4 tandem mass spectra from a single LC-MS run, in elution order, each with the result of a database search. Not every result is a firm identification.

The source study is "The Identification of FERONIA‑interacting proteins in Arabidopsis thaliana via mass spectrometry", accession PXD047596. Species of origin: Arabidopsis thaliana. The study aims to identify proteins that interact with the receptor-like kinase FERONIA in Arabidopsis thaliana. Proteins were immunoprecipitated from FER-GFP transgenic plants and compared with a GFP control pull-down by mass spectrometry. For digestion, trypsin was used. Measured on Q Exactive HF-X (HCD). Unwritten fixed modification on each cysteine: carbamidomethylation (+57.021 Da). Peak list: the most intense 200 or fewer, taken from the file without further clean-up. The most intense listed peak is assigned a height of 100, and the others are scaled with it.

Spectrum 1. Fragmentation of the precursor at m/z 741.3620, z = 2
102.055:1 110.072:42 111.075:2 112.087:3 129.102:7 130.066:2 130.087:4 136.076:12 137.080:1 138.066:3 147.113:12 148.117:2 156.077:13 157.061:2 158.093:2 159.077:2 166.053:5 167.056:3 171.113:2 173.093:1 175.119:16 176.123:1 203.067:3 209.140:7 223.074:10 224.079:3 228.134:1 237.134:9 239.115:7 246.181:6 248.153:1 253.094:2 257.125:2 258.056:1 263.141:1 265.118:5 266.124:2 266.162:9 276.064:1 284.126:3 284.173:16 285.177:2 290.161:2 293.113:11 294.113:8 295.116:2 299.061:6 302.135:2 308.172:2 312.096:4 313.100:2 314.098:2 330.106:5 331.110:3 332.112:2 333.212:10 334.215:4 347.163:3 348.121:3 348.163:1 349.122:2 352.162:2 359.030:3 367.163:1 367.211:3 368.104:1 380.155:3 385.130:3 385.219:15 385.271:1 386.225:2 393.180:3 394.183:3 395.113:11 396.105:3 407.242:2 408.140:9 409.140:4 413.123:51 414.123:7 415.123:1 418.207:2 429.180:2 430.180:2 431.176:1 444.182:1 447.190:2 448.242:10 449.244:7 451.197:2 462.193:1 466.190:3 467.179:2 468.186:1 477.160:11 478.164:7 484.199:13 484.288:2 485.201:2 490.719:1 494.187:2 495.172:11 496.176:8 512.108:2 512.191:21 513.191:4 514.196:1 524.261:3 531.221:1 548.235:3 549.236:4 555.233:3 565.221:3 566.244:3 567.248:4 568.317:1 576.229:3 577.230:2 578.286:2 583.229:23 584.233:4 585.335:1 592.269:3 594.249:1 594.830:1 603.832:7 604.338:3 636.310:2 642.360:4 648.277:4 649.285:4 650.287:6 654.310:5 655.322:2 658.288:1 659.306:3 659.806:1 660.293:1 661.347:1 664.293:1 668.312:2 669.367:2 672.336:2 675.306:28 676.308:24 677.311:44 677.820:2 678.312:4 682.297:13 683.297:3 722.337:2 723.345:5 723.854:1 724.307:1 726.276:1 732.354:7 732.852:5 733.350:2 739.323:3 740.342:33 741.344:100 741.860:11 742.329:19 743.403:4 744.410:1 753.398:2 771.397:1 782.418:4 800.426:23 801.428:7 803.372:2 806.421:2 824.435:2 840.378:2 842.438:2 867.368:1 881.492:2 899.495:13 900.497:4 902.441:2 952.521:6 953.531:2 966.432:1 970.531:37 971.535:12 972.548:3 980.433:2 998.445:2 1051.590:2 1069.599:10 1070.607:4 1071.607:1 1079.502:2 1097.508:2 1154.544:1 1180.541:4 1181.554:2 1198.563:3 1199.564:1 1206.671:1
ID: CDHVAVGTGTVTHK (0.99)
Source protein: Geranylgeranyl diphosphate reductase, chloroplastic (CHLP, Q9CA67) | Protein's organism: Arabidopsis thaliana | Measured neutral mass: 1480.709 Da
Fragment matches:
- b3, 413.12
- imm H, 110.07
- y10, 970.53
- y8, 800.43
- b5, 583.23
- b4, 512.19
- y2, 284.17
- y3, 385.22
- a4, 484.20
- y9, 899.50
- b6, 682.30
- y10 isotope, 971.54
- y1, 147.11
- b3-H2O, 395.11
- y11, 1069.60
- y2-H2O, 266.16
- internal HV, 237.13
- p-H2O^2+, 732.35
- y12^2+, 603.83
- internal HV-CO, 209.14
- b3 isotope, 414.12
- internal TH, 239.12
- y8 isotope, 801.43
- y1-H2O, 129.10
- y10-H2O, 952.52
- p-H2O^2+ isotope, 732.85
- y6, 642.36
- y9 isotope, 900.50
- b4 isotope, 513.19
- b12-H2O, 1180.54
- y1-NH3, 130.09
- y8-H2O, 782.42
- b5 isotope, 584.23
- y11 isotope, 1070.61
- y7, 743.40
- b6 isotope, 683.30
- a5, 555.23
- y12^2+ isotope, 604.34
- y3-H2O, 367.21
- b7, 739.32
- b5-H2O, 565.22
- a3, 385.13
- b13-H2O^2+, 659.31
- b12, 1198.56
- y10-H2O isotope, 953.53
- y9-H2O, 881.49
- p-H2O^2+ 2nd isotope, 733.35
- internal HVA, 308.17
- internal GT, 159.08
- b4-H2O, 494.19
- b12-H2O isotope, 1181.55
- y3 isotope, 386.23
- b10, 998.45
- b8, 840.38
- a4 isotope, 485.20
- internal VA, 171.11
- b10-H2O, 980.43
- y4, 484.29
- internal HVAV, 407.24
- b13^2+, 668.31
- y2 isotope, 285.18
- internal DHV, 352.16
- imm H isotope, 111.08
- b11-H2O, 1079.50
- y1 isotope, 148.12
- internal DH, 253.09
- y11-H2O, 1051.59
- b11, 1097.51
- b2, 276.06
- y12, 1206.67
- b13-H2O^2+ isotope, 659.81
- y7 isotope, 744.41
- y5, 585.34
- y5-NH3, 568.32
- b3 2nd isotope, 415.12
- y12-H2O^2+, 594.83
- b10-H2O^2+, 490.72
- b2-H2O, 258.06
- b4 2nd isotope, 514.20
- b6-H2O, 664.29
- y13^2+, 661.35
- y11 2nd isotope, 1071.61
- b12 isotope, 1199.56
- internal AVG, 228.13

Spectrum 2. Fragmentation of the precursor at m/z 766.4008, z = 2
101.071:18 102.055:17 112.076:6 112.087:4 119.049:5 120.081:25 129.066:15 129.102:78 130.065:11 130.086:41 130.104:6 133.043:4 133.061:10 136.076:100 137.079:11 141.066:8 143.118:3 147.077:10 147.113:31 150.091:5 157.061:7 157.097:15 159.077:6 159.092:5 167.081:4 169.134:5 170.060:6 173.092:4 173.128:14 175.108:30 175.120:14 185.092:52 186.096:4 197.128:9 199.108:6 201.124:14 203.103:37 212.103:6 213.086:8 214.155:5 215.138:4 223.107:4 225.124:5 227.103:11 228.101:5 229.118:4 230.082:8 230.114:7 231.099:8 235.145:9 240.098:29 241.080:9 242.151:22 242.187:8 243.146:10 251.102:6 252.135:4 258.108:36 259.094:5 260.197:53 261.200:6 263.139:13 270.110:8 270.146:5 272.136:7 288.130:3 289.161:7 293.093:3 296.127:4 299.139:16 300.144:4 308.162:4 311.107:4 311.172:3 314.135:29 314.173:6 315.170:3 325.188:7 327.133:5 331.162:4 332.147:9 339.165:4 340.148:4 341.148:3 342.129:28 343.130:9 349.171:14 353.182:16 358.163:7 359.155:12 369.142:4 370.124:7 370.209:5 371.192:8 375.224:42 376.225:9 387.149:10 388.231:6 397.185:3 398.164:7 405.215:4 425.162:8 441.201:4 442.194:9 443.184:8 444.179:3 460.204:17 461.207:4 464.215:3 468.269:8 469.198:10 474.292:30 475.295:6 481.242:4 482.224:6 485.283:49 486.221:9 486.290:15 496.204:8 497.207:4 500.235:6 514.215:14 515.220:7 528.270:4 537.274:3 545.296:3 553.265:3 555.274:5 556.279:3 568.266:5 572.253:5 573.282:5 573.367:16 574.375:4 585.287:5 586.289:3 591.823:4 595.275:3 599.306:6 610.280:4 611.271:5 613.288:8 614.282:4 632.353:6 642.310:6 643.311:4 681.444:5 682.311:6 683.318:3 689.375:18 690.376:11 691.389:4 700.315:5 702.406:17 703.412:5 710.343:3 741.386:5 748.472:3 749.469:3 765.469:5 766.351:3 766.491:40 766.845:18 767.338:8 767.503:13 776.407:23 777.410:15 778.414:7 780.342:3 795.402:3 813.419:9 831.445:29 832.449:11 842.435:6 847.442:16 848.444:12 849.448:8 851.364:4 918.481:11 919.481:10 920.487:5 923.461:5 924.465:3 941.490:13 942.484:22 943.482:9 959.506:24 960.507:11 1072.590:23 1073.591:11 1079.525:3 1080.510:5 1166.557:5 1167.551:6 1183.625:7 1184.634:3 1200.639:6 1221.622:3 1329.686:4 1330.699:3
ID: TTEQLQEEVVDLK (0.90)
Measured neutral mass: 1530.787 Da
Fragment matches:
- y1-H2O, 129.10
- y2, 260.20
- b2-H2O, 185.09
- y3, 375.22
- y1-NH3, 130.09
- b2, 203.10
- y1, 147.11
- y4, 474.29
- a2, 175.11
- b3-H2O, 314.14
- y7, 831.45
- y8, 959.51
- y9, 1072.59
- y8-NH3, 942.48
- imm Q, 101.07
- y6, 702.41
- imm E, 102.06
- b4, 460.20
- y5, 573.37
- internal EQL-H2O, 353.18
- y8-H2O, 941.49
- internal TEQ, 359.16
- y9 isotope, 1073.59
- y7 isotope, 832.45
- y8 isotope, 960.51
- internal QEE, 387.15
- y8-NH3 isotope, 943.48
- y3 isotope, 376.23
- b3, 332.15
- b4-H2O, 442.19
- internal QEEV, 486.22
- internal EQL, 371.19
- y2-H2O, 242.19
- y10-NH3, 1183.63
- internal EEV, 358.16
- y2 isotope, 261.20
- internal VVD, 314.17
- y4 isotope, 475.30
- y1-H2O isotope, 130.10
- internal LQEE, 500.24
- y10, 1200.64
- y6 isotope, 703.41
- b5, 573.28
- b5-H2O, 555.27
- internal QLQ, 370.21
- b4 isotope, 461.21
- y10-H2O^2+, 591.82
- y11, 1329.69
- y5 isotope, 574.38
- internal QEE-H2O, 369.14
- b2-H2O isotope, 186.10
- internal EEV-H2O, 340.15
- y11 isotope, 1330.70
- y10-NH3 isotope, 1184.63
- b5-H2O isotope, 556.28
- internal TEQ-H2O, 341.15
- a5, 545.30

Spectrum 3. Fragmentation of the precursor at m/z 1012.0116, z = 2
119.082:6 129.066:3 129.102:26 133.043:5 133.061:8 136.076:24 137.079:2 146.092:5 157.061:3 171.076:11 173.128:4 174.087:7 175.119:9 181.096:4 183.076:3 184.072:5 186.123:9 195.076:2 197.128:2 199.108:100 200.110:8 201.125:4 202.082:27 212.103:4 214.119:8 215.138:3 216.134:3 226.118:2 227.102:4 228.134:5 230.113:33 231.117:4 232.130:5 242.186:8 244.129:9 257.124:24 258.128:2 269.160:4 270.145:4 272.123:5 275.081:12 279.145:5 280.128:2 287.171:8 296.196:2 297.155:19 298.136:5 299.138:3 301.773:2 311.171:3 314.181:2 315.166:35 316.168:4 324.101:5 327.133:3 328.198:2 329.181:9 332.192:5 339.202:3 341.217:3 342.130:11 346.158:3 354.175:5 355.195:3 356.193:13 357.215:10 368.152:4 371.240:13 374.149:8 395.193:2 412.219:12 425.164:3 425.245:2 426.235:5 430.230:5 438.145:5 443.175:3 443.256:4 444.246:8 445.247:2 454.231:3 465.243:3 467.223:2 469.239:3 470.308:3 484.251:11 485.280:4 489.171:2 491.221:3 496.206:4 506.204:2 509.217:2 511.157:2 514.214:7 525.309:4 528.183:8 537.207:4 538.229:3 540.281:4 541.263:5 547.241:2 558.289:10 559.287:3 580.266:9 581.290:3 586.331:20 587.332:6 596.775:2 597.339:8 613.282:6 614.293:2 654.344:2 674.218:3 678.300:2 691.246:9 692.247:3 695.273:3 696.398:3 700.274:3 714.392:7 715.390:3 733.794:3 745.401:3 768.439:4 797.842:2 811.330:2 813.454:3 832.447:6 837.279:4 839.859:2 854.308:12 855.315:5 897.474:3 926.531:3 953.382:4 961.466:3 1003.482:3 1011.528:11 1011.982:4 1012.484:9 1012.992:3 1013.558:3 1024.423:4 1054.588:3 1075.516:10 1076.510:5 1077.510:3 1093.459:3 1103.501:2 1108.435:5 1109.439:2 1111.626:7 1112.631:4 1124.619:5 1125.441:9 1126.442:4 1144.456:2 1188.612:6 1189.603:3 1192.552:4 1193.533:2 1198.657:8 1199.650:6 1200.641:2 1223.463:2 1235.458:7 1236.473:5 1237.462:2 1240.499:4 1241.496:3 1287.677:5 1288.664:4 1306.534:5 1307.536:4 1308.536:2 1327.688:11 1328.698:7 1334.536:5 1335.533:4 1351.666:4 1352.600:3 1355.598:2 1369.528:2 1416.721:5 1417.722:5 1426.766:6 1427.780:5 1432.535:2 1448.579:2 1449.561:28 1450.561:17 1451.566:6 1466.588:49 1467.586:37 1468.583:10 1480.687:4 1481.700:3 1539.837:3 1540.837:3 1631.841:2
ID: TQVTIEYINESGAM[Oxidation]VPVR (0.99)
Source protein: S-adenosylmethionine synthase 4 (METK4, Q9LUT2) | Protein's organism: Arabidopsis thaliana | Measured neutral mass: 2022.009 Da
Fragment matches:
- b2, 230.11
- imm Y, 136.08
- y3, 371.24
- b4-H2O, 412.22
- y10, 1075.52
- y1, 175.12
- b3, 329.18
- y11, 1188.61
- y10 isotope, 1076.51
- y12-CH4SO, 1287.68
- b4, 430.23
- b2 isotope, 231.12
- y8-CH4SO, 768.44
- y12, 1351.67
- b5-H2O, 525.31
- b2-H2O, 212.10
- y7, 745.40
- y10 2nd isotope, 1077.51
- b3-H2O, 311.17
- y9-CH4SO, 897.47
- y4, 470.31
- imm Y isotope, 137.08
- b6-H2O, 654.34

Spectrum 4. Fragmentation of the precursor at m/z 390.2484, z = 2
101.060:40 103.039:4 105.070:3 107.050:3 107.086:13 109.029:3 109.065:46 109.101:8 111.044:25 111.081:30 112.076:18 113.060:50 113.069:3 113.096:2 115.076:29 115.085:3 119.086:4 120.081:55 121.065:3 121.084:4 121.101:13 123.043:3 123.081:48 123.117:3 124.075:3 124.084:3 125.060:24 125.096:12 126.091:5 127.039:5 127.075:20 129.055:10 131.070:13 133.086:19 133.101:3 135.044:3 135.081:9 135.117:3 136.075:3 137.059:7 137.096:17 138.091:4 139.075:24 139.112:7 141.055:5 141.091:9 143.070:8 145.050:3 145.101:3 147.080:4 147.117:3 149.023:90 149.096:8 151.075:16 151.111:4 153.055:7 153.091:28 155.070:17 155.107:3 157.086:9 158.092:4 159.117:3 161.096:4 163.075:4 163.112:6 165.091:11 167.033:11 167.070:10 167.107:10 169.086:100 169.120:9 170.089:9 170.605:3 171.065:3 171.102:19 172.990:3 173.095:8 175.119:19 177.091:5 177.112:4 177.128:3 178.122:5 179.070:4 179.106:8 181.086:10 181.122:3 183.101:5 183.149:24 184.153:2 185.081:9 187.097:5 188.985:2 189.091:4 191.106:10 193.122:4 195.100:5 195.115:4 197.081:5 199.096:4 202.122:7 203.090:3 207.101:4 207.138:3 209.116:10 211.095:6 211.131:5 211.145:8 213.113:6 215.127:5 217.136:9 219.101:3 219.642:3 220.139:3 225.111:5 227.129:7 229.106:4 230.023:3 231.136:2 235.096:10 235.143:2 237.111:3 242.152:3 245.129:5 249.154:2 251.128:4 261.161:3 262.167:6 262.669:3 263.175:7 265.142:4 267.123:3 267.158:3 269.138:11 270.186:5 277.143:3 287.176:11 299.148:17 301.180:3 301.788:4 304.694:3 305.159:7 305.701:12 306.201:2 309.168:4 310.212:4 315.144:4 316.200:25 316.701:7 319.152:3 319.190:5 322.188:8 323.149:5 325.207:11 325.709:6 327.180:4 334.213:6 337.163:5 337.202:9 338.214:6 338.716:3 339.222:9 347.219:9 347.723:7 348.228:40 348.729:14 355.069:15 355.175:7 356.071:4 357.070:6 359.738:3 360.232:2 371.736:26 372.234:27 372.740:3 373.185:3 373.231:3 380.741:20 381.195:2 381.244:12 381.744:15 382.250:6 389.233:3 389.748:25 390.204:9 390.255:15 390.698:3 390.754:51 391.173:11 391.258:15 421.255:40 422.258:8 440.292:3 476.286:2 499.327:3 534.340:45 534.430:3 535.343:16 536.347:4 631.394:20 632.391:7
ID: HALVLAR (0.75)
Measured neutral mass: 778.482 Da
Fragment matches:
- b5, 534.34
- b4, 421.26
- y1, 175.12
- b5 isotope, 535.34
- b3, 322.19
- b4 isotope, 422.26
- b4^2+, 211.13
- y1-NH3, 158.09
- b5 2nd isotope, 536.35